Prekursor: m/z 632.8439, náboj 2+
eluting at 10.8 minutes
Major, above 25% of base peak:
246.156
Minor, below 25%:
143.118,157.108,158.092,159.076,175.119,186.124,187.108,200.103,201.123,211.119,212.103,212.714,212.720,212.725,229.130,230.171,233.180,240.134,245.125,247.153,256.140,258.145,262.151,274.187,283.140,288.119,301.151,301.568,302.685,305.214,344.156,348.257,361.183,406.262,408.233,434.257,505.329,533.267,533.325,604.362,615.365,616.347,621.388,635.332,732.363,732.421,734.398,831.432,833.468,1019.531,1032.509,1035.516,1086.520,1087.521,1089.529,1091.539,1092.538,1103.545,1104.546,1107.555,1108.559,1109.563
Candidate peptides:
#1 [+304.2071]-EVAQTADAR - 0.99
PTMs: a TMTpro tag on the N-terminus | Molecular formula: C46[13C]7H90N14[15N]2O19 | Precursor error: -0.9 ppm | Share of listed intensity explained: 65% | Cleavages seen: 8 of 8 | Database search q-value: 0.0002 | Organism: Rattus norvegicus | Observed mass: 1263.673 Da | Stretches of unproven order: none
Fragment assignments: 157.11 = y1-H2O | 158.09 = y1-NH3 | 175.12 = y1 | 200.10 = int. AQ | 229.13 = y2-NH3 | 246.16 = y2 | 283.14 = int. AQT-H2O | 288.12 = int. TAD | 301.15 = int. AQT | 305.21 = intact tag | 344.16 = y3-NH3 | 361.18 = y3 | 406.26 = a1 | 434.26 = b1 | 505.33 = a2 | 533.27 = y5 | 533.33 = b2 | 604.36 = b3 | 732.36 = y7 | 732.42 = b4 | 831.43 = y8 | 833.47 = b5 | 1019.53 = b7

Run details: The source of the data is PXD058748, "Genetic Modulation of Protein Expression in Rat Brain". The sample was obtained from Rattus norvegicus. Conditions of this sample: material: whole brain. Digestion enzyme: trypsin. Peptides were fragmented with HCD and the spectra were recorded on Orbitrap Fusion.